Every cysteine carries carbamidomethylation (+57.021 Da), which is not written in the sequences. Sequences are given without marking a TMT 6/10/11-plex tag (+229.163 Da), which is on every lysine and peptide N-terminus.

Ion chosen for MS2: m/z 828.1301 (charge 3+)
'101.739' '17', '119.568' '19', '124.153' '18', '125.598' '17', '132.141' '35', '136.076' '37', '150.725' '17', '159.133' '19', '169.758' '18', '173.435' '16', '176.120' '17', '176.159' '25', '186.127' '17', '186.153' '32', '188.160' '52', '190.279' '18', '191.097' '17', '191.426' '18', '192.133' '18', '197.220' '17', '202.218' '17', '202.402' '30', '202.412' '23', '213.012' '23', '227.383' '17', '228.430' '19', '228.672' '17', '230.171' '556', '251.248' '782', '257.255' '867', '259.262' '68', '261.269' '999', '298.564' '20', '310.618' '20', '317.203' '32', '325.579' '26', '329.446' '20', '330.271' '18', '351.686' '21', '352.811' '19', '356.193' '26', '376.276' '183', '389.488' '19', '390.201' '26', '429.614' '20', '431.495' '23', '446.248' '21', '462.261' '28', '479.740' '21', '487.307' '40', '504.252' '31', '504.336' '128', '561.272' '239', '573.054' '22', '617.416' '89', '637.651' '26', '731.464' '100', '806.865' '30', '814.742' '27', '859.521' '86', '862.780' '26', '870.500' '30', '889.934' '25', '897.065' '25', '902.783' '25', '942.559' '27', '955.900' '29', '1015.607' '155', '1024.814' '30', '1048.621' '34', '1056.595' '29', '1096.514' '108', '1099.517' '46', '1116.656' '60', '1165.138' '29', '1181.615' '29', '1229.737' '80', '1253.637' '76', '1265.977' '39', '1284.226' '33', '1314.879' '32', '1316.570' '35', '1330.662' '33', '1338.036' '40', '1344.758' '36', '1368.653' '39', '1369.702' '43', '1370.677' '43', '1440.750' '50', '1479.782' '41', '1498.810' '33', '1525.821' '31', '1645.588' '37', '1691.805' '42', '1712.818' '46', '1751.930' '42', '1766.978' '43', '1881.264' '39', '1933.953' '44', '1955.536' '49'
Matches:
* SEDYGKDLTGVQNLQK [0.99]
Modified residues: only the fixed ones
Molecular formula: C100[13C]12H183N24[15N]3O35
Mass error: +0.0 ppm
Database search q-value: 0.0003
Source protein: Spectrin alpha (MGAL_10B045158, A0A8B6D980)
Location: 706-721
Taxon: Mytilus galloprovincialis
Precursor neutral mass: 2481.368 Da
Peaks accounted for: imm. Y = 136.08, whole tag = 230.17, b1 = 317.20, internal QNL = 356.19, y1 = 376.28, b2 = 446.25, y2-NH3 = 487.31, y2 = 504.34, b3 = 561.27, y3 = 617.42, y4 = 731.46, y5 = 859.52, y7 = 1015.61, y8 = 1116.66, y9 = 1229.74, b7 = 1253.64, y10 = 1344.76, b12 = 1751.93

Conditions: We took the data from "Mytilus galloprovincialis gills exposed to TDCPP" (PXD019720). The biological material was derived from Mytilus galloprovincialis. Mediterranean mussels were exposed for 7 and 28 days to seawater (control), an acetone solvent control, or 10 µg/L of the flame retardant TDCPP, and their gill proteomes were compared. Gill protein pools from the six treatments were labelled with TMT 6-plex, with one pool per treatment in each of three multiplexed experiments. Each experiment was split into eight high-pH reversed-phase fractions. Recorded for this sample: run type: fraction series; material: gills; mixed conditions: control, solvent control (acetone) and TDCPP 10 µg/L at 7 and 28 days; extract: high pH reversed-phase peptide fraction; fraction: fraction 4. The protease used was trypsin. Instrument | LTQ Orbitrap Elite.